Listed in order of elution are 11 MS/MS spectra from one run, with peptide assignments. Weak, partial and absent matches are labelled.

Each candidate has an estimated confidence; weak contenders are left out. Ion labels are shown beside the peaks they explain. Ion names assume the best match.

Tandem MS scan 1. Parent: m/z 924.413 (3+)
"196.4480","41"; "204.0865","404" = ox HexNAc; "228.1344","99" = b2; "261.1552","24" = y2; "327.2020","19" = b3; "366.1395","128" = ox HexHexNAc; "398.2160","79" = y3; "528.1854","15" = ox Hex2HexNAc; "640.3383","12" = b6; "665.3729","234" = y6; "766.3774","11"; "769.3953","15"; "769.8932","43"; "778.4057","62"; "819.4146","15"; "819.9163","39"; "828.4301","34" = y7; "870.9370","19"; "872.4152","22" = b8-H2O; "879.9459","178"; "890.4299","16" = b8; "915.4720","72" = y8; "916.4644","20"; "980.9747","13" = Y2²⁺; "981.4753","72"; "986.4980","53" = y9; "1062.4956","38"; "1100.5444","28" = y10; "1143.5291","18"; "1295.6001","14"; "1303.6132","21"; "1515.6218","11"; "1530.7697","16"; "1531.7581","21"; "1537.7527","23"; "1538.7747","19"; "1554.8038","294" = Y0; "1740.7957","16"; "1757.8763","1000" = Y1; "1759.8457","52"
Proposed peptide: VQVQN(HexNAc2Hex5)ASYPAVHNK
Confidence in the match: 0.90
Mods: an N-glycan of composition HexNAc2Hex5 on N5; Explained intensity: 77%; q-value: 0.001; Species: Sordaria macrospora

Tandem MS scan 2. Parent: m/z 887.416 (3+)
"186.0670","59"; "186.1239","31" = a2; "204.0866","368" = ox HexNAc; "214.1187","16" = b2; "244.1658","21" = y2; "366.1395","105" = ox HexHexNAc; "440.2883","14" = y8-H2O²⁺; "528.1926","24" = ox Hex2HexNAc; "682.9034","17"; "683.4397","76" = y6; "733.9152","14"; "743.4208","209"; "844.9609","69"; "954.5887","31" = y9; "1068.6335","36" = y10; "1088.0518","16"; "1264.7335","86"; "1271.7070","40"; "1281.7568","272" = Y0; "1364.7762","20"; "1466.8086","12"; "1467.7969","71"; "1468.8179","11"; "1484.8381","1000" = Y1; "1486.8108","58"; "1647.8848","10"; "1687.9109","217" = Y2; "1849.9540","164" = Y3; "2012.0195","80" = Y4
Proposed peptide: NVN(HexNAc2Hex6)GTLPLTKPK
Confidence in the match: 0.90
Mods: an N-glycan of composition HexNAc2Hex6 on N3; Explained intensity: 78%; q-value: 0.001; Species: Sordaria macrospora

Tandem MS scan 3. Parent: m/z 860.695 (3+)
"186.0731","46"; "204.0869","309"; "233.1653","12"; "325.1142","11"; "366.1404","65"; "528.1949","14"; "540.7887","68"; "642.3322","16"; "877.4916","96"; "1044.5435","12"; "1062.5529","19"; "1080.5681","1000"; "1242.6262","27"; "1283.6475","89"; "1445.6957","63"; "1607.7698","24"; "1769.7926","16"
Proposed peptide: unassigned

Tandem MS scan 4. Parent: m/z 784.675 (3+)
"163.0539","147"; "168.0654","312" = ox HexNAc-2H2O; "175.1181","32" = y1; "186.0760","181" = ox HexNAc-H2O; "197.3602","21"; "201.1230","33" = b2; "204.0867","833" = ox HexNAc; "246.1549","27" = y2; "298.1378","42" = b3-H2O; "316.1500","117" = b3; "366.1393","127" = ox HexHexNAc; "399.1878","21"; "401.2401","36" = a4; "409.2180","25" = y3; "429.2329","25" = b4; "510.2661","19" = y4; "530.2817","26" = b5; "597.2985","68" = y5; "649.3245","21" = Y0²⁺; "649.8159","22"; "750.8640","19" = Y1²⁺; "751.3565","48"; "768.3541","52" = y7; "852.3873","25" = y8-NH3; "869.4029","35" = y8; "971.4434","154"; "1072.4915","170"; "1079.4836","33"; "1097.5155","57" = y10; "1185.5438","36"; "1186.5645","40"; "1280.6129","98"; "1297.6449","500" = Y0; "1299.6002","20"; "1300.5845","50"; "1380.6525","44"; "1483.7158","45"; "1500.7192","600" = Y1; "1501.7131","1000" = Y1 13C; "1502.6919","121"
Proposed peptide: LSDLTGN(HexNAc2Hex4)STYAR
Confidence in the match: 0.90
Mods: an N-glycan of composition HexNAc2Hex4 on N7; Explained intensity: 80%; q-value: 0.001; Species: Sordaria macrospora

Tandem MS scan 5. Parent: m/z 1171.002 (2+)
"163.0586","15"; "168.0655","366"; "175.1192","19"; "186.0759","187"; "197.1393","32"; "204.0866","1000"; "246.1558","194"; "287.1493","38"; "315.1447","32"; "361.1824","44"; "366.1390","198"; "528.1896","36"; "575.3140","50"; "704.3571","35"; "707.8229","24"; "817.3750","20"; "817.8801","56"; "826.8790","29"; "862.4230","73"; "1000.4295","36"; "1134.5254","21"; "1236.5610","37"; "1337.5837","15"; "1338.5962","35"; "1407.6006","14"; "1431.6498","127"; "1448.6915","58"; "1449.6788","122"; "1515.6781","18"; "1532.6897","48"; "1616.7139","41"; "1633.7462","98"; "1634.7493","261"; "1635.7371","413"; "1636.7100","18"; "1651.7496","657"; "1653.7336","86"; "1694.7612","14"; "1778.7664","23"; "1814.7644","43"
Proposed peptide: unidentified

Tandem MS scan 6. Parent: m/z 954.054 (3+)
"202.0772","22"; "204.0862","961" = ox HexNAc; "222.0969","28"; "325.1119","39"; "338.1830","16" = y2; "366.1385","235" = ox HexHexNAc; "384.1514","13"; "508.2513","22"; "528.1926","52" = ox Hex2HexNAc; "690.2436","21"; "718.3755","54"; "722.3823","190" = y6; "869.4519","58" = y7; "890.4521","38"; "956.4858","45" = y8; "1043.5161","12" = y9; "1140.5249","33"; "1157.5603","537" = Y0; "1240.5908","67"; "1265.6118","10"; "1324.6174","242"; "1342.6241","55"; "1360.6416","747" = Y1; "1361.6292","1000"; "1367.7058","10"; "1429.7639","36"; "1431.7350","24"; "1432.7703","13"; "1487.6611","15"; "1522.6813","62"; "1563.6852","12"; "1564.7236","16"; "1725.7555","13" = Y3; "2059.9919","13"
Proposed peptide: N(HexNAc2Hex8)SSFPSSIYR
Confidence in the match: 0.90
Mods: an N-glycan of composition HexNAc2Hex8 on N1; Explained intensity: 61%; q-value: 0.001; Species: Sordaria macrospora

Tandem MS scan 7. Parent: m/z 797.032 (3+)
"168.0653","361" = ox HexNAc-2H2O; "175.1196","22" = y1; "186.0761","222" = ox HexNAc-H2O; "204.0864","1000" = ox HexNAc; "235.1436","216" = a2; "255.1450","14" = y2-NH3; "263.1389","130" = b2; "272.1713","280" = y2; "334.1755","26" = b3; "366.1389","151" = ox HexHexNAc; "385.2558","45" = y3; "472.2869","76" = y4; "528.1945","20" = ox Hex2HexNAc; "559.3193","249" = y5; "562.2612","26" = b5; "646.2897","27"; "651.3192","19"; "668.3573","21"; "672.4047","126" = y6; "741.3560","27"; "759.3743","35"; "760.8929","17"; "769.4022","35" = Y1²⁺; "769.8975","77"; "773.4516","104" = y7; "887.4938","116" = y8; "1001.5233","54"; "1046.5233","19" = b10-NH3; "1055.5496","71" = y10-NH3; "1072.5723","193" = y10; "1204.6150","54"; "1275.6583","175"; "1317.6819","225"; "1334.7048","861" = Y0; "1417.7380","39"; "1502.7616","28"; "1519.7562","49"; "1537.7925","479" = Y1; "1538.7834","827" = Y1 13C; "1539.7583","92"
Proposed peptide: YVAN(HexNAc2Hex4)NTLSSIPR
Confidence in the match: 0.90
Mods: an N-glycan of composition HexNAc2Hex4 on N4; Explained intensity: 86%; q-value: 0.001; Species: Sordaria macrospora

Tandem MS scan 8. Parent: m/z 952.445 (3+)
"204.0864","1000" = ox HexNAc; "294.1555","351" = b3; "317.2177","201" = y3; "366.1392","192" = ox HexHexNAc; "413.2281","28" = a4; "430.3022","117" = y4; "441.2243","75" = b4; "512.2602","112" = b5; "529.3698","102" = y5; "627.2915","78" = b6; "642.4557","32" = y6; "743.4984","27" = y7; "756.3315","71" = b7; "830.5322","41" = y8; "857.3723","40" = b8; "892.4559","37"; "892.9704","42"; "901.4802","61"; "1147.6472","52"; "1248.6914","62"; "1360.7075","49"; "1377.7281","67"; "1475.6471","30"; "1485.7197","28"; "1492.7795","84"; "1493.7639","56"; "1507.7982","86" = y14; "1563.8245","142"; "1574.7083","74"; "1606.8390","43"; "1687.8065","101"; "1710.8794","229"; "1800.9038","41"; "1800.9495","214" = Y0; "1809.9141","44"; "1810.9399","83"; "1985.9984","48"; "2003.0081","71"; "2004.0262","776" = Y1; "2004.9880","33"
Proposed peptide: GHVFADETN(HexNAc2Hex4)STIVIGLK
Confidence in the match: 0.90
Mods: an N-glycan of composition HexNAc2Hex4 on N9; Explained intensity: 71%; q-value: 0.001; Species: Sordaria macrospora

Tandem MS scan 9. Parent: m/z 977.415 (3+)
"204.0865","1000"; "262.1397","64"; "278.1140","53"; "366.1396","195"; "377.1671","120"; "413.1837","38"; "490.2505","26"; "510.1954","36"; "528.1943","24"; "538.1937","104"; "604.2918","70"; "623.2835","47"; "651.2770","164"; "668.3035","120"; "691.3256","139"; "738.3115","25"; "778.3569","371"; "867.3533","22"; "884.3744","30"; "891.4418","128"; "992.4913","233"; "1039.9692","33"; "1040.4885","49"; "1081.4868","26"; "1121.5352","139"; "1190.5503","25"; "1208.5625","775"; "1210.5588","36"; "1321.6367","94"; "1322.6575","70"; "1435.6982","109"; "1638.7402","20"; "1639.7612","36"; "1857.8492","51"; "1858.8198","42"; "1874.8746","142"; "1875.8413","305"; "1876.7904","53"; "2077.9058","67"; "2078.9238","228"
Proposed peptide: no confident match

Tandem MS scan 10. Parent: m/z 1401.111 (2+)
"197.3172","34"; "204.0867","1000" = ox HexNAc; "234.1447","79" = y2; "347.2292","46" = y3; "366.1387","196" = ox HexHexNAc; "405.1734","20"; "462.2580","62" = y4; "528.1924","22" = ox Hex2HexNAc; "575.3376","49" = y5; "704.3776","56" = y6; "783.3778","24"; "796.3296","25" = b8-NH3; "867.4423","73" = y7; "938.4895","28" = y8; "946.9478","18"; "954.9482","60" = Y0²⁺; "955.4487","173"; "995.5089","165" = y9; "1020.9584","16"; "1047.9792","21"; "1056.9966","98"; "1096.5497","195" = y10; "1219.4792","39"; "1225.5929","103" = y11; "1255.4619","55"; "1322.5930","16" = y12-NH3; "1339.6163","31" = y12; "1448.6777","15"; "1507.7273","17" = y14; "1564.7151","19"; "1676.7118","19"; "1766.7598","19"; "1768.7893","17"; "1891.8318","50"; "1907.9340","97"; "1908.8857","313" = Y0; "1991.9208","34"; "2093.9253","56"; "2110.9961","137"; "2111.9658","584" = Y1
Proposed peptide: WGTGPAN(HexNAc2Hex3)ETGAYELDLSK
Confidence in the match: 0.90
Mods: an N-glycan of composition HexNAc2Hex3 on N7; Explained intensity: 76%; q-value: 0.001; Species: Sordaria macrospora

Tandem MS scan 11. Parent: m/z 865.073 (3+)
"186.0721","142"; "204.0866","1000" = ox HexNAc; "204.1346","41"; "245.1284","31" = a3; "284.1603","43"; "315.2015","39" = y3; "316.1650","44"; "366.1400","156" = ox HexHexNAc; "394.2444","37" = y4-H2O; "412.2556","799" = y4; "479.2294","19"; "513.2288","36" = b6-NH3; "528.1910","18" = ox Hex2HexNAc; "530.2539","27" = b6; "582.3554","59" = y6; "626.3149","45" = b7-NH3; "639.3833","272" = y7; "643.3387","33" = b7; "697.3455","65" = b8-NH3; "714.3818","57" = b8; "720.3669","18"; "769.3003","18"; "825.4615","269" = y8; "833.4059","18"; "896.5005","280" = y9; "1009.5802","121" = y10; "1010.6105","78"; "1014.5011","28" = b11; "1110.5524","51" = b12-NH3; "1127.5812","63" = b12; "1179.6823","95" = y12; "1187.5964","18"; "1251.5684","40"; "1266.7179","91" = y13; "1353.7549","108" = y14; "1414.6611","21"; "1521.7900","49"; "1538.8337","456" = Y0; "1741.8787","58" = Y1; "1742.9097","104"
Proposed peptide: N(HexNAc2Hex4)ASSGLLAWGGLPPAK
Confidence in the match: 0.90
Mods: an N-glycan of composition HexNAc2Hex4 on N1; Explained intensity: 87%; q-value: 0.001; Species: Sordaria macrospora

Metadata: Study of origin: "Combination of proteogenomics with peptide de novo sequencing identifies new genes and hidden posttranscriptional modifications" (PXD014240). The sample comes from Sordaria macrospora. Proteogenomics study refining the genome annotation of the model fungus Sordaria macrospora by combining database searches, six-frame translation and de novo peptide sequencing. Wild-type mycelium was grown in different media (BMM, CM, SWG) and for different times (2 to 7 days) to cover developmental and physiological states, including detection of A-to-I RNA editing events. Sample details: strain: R19027 (wild type); genotype: wild type; genome: PRJNA391581; material: mycelium; time: 7 days; medium: BMM liquid medium; method: trypsin digestion, pH 8. The proteins underwent trypsin digestion.